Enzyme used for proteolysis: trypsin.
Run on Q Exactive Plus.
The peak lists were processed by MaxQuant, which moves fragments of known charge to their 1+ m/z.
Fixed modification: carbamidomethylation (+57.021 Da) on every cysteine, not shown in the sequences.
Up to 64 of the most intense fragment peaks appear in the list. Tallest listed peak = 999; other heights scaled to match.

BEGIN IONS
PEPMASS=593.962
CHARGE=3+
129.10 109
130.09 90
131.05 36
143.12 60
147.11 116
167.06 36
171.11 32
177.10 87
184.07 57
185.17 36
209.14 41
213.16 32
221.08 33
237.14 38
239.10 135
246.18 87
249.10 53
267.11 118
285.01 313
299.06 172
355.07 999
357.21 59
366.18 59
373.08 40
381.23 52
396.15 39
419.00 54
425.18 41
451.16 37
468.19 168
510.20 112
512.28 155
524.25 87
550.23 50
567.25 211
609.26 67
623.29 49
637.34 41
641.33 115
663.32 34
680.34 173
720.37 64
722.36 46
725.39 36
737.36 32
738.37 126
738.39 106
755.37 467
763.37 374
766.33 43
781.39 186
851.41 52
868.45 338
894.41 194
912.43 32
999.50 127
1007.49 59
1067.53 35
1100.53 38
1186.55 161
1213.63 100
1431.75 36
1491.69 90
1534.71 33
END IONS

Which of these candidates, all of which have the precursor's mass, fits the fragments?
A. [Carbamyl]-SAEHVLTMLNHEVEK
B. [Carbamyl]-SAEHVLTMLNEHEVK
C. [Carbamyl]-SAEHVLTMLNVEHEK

B, namely [Carbamyl]-SAEHVLTMLNEHEVK. The matched b and y ions number 14 for A, 17 for B and 14 for C.

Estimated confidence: 90%
Peak annotations: y1-18 at 129.10, y1-17 at 130.09, b1 at 131.05, y1 at 147.11, b2-18 at 184.07, int VL-28 at 185.17, int HV-28 at 209.14, int VL at 213.16, int HV at 237.14, y2 at 246.18, int EH-18 at 249.10, int EH at 267.11, y3-18 at 357.21, int EHV at 366.18, int EHE at 396.15, b4 at 468.19, int NEHE at 510.20, y4 at 512.28, b5 at 567.25, y5 at 641.33, b6 at 680.34, y12(2+) at 725.39, y6-18 at 737.36, y6 at 755.37, b7-18 at 763.37, b7 at 781.39, y7 at 868.45, b8 at 912.43, y8 at 999.50, y9 at 1100.53, y10 at 1213.63, y12-18 at 1431.75, b13 at 1534.71